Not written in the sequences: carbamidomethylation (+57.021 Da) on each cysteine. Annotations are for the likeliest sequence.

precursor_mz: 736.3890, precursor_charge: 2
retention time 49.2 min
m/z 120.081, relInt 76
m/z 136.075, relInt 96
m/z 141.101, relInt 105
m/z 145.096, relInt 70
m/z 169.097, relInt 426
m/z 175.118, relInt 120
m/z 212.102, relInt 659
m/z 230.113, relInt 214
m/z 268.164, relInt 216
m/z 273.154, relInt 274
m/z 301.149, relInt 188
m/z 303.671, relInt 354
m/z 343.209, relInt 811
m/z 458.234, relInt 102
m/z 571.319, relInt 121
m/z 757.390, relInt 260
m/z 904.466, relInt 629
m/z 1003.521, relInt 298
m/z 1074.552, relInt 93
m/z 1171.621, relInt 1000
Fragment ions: 120.081 imm(F); 141.101 internal AP-CO; 145.096 a2+; 169.097 internal AP; 175.118 y1+; 212.102 b3-H2O+; 230.113 b3+; 268.164 internal PAV; 273.154 a4+; 301.149 b4+; 343.209 y3+; 458.234 y4+; 571.319 y5+; 757.390 y6+; 904.466 y7+; 1003.521 y8+; 1171.621 y10+
Peptide candidates:
* ATGAPAVFWLDPAR - secure, 99%
Modifications: none
Calculated mass: 1470.7619 Da
Error: +1.0 ppm
Share of listed intensity explained: 91%
Bond coverage: 9 of 13
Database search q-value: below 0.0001
Observed mass: 1470.763 Da

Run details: The sample was prepared from Burkholderia sp. H5.7(2011). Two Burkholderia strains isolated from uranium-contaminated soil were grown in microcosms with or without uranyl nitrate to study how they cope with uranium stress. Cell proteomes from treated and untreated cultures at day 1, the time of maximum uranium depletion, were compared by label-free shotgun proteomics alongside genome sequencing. Sample details: strain: SRS-46; genome: SAMN08567954; material: cells; treatment: untreated (no uranium); dose: 0 µM uranium; time: 1 day; medium: 4 M medium with 0.04% yeast extract. Proteolysis was carried out with trypsin. What were the spectra measured on? Q Exactive.